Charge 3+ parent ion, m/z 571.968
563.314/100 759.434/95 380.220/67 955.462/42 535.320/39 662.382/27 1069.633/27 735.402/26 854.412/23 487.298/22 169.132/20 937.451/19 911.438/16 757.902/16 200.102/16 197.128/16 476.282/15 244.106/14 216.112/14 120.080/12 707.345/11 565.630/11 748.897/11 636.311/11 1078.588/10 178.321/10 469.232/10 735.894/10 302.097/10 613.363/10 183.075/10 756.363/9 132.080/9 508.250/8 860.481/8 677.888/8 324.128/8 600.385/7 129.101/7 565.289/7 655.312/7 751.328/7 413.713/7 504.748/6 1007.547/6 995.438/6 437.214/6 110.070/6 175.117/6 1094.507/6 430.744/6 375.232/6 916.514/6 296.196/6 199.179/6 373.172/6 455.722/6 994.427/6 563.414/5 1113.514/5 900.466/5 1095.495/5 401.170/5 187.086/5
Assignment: AQDAHLAFTPVSTSLR
Assignment confidence: 0.99
Other possibilities: none found
Modified residues: none
Calculated monoisotopic mass: 1712.8846 Da
Identified fragments: {"immonium H": 110.07, "immonium F": 120.08, "int. PV-CO": 169.13, "y1": 175.12, "b2-NH3": 183.08, "int. PV": 197.13, "b2": 200.10, "int. DAH": 324.13, "y3": 375.23, "y7++": 380.22, "y8++": 430.74, "int. DAHL": 437.21, "b9-H2O++": 469.23, "y4": 476.28, "y5": 563.31, "b6": 636.31, "y6": 662.38, "b7": 707.35, "y14-H2O++": 748.90, "y14++": 757.90, "y7": 759.43, "b8": 854.41, "y8": 860.48, "b9-H2O": 937.45, "b9": 955.46, "y9": 1007.55, "y10": 1078.59}

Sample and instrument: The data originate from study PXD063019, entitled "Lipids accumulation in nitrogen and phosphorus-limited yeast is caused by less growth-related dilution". Organisms in this study: Yarrowia lipolytica and Rhodotorula toruloides. Sample conditions: strain: IFO0880; material: cells; method: label-free data-dependent acquisition, Orbitrap Fusion Lumos. Digestion enzyme: trypsin. Fragmentation = HCD.